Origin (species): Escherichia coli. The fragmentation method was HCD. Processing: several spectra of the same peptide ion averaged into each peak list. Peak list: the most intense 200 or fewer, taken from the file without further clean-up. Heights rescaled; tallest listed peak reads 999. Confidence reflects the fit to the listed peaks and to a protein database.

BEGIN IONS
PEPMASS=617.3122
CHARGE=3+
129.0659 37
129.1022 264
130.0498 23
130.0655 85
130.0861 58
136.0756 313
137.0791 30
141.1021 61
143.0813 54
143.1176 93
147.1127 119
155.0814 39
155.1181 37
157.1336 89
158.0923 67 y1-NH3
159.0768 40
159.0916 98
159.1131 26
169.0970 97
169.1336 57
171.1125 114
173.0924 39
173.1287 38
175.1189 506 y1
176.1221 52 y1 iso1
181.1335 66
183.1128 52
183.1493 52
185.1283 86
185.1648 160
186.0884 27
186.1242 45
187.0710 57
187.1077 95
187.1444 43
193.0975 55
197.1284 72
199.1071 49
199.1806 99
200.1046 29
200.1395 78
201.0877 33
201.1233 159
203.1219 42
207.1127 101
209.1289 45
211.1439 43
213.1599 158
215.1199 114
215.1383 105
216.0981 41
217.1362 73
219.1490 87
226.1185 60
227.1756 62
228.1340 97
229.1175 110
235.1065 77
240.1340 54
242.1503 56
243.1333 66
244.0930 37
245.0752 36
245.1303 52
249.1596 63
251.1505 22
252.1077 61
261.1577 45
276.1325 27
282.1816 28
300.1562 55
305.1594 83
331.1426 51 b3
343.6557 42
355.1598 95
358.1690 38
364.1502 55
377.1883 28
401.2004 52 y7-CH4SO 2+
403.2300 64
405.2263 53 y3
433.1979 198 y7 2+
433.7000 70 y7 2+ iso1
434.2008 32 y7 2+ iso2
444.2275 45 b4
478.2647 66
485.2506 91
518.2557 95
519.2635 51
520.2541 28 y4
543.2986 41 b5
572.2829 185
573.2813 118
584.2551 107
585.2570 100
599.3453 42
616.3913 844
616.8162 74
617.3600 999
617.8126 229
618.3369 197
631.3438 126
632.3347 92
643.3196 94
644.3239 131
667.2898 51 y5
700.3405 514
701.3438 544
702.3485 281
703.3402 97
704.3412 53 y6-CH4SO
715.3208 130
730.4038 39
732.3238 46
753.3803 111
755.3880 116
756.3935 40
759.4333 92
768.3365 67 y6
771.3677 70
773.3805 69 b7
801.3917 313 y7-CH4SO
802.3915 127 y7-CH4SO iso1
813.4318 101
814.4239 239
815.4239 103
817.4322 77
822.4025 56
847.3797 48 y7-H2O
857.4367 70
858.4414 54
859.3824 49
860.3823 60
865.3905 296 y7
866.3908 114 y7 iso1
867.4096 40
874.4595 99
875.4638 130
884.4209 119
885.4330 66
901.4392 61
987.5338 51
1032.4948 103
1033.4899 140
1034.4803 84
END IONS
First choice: MAQLVTELVPTM[Oxidation]DMVR
Chance of being right: 90%
Alternatives: MAQLVTELVPTMDM[Oxidation]VR (5%)
PTMs: oxidation on M12; Theoretical neutral mass: 1848.9148 Da; Explained intensity: 16%; Backbone bonds with an ion: 10 of 15; Source protein: Glutamate-1-semialdehyde 2,1-aminomutase (hemL, P23893); Protein positions: 95-110; Species: Escherichia coli; Residues the ladder does not order: M1-Q3, T6-E7, L8-V9, M14-V15